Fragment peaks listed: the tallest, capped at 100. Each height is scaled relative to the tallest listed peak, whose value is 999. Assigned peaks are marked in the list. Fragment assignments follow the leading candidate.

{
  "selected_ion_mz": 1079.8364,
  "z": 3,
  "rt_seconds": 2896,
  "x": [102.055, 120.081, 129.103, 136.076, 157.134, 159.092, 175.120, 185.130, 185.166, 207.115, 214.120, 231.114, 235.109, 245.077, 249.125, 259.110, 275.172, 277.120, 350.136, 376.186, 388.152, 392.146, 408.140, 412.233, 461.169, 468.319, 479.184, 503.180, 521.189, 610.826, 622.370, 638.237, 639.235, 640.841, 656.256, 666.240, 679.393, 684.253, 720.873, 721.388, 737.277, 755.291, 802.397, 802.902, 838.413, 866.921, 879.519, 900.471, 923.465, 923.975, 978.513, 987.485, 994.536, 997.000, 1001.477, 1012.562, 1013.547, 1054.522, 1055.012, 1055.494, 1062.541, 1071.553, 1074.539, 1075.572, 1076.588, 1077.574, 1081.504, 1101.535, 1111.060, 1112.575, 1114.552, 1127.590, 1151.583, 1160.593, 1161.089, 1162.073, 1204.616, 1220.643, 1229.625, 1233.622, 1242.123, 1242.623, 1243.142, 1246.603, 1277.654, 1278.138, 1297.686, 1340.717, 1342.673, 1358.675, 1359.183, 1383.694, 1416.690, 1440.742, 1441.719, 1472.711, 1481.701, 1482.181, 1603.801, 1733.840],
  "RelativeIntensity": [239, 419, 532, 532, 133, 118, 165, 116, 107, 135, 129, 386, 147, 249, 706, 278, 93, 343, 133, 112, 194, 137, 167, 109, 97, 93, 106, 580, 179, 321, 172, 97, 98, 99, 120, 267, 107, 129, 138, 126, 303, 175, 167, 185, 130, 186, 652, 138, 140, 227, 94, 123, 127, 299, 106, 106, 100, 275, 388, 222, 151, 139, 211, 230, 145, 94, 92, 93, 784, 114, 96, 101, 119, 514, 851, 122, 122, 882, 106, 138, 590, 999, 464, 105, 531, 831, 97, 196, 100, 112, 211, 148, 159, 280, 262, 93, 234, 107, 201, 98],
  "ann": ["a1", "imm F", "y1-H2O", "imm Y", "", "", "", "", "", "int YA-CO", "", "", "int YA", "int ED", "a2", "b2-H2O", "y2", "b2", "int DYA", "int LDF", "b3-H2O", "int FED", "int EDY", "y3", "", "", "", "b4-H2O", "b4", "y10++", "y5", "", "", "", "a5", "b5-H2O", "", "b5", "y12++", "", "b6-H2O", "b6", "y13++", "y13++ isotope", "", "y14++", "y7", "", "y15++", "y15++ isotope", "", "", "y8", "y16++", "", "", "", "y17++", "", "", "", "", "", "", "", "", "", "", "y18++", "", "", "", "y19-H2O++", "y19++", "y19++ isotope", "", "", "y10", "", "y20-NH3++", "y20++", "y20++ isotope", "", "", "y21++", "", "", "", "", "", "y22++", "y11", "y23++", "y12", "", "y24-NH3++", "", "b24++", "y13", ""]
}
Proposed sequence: EFEDYAYVLDFLEYGYPEDTRPLHQK, very likely
Modified residues: none
Elemental formula: C151H209N33O47
Theoretical neutral mass: 3236.4979 Da
Intensity explained: 67%
Cleavages seen: 20 of 25
Observed mass: 3236.487 Da

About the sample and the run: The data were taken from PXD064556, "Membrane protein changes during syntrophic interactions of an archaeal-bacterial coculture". Species listed for the study: Nitratidesulfovibrio vulgaris str. Hildenborough and Methanococcus maripaludis S2. Conditions of this sample: material: whole cells; medium: CCMA medium, anaerobic, 37 °C; time: stationary phase. For digestion, trypsin was used. Measured on Orbitrap Exploris 480 (HCD).